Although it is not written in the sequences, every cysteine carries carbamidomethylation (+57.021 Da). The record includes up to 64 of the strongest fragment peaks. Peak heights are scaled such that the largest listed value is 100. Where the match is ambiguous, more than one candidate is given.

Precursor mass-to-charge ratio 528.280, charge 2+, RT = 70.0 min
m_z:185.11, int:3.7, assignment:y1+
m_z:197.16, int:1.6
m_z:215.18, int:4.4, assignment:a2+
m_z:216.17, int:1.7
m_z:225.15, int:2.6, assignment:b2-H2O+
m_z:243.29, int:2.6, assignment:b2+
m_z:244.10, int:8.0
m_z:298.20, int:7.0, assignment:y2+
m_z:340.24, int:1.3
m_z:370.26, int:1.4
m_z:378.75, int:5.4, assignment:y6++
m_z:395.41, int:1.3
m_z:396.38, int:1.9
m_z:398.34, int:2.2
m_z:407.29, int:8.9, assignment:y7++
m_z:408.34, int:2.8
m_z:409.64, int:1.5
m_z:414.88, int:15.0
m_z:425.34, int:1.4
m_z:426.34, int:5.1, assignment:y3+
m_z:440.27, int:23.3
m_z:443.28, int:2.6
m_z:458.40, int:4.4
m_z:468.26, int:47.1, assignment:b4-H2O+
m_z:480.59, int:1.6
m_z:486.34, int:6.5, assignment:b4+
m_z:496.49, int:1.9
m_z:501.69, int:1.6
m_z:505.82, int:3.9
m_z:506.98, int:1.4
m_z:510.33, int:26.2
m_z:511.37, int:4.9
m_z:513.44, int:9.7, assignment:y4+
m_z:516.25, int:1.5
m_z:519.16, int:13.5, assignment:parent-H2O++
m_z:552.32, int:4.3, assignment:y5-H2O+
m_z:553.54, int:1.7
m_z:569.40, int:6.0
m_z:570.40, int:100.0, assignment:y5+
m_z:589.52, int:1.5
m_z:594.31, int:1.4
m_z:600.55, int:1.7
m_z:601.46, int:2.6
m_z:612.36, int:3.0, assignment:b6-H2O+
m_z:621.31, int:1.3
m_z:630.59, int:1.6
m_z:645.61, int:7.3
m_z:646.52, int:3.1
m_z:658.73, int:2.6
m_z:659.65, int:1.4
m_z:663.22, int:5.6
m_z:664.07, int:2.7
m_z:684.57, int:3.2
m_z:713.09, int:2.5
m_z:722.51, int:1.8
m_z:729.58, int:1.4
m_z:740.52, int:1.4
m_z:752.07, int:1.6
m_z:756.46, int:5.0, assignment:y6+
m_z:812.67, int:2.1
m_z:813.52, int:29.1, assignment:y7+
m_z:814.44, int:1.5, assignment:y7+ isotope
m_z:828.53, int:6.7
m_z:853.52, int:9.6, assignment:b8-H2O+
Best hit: EIGWGSQIR[Label:13C(6)15N(4)]
Reliability: 99%
Lower-ranked matches: none
Modifications: a heavy SILAC label on R9
Molecular formula: C40[13C]6H72N10[15N]4O14
Explained intensity: 61%
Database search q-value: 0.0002
From protein: Peptide chain release factor 2 (prfB, Q99VM1)
Position in protein: 316-324
Protein's organism: Staphylococcus aureus
Order not shown by the fragments: E1-I2

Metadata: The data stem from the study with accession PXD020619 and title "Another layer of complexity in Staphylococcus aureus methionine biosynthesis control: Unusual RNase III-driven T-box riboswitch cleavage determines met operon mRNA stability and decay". The sample was taken from Staphylococcus aureus subsp. aureus str. Newman. For digestion, trypsin was used. Fragmentation method: CID. The fragment scans are low resolution (about ±0.5 m/z).